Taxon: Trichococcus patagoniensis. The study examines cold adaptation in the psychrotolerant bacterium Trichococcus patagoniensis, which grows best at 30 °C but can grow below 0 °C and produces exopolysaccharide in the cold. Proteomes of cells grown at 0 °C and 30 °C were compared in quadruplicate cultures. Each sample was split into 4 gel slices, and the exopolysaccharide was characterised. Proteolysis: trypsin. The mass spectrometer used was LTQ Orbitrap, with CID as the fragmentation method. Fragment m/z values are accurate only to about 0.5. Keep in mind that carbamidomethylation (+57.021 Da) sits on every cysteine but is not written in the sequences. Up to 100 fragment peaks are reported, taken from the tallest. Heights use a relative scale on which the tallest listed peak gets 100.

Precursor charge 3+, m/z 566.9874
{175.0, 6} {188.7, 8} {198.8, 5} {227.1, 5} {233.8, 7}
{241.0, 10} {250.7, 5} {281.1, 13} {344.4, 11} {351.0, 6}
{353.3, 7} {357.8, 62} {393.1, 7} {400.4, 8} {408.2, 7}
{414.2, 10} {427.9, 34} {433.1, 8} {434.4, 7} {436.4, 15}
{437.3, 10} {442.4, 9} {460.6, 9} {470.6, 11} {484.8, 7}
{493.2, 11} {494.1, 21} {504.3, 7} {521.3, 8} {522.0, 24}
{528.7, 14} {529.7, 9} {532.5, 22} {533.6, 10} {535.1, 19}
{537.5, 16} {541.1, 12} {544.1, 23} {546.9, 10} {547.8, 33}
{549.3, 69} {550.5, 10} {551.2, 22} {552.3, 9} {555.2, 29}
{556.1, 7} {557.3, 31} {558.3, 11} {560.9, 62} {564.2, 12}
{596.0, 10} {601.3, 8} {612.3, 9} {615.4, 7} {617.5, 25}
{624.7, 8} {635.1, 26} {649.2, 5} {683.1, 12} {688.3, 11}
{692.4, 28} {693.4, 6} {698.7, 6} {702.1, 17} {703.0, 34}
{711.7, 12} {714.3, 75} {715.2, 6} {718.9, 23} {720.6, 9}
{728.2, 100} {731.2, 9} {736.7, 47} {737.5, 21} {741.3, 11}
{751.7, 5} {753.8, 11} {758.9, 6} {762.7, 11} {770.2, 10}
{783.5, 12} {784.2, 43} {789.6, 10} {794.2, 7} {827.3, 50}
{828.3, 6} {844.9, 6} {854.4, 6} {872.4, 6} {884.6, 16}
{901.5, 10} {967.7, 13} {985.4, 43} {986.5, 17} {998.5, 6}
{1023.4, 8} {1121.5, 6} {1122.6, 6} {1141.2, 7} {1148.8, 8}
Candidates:
* IIARPYIGTPGHFTR, 0.99
Modifications: none; Chemical formula: C79H123N23O19; Monoisotopic mass: 1697.9366 Da; Bond coverage: 6 of 14; Organism: Trichococcus patagoniensis; Neutral mass: 1697.940 Da; Residues the ladder does not order: A3-P5, T9-T14
Fragment matches: 175.0: y1 | 227.1: b2 | 357.8: b6²⁺ or y6²⁺ | 408.2: y7²⁺ | 414.2: b7²⁺ | 493.2: y9²⁺ or b9²⁺ | 551.2: b5 | 552.3: b5 13C | 560.9: parent-H2O³⁺ | 714.3: y6 or b6 | 736.7: y13²⁺ | 753.8: b14-H2O²⁺ | 762.7: b14²⁺ | 827.3: b7 | 828.3: b7 13C | 872.4: y8 | 985.4: y9 | 986.5: y9 13C | 1121.5: b11-H2O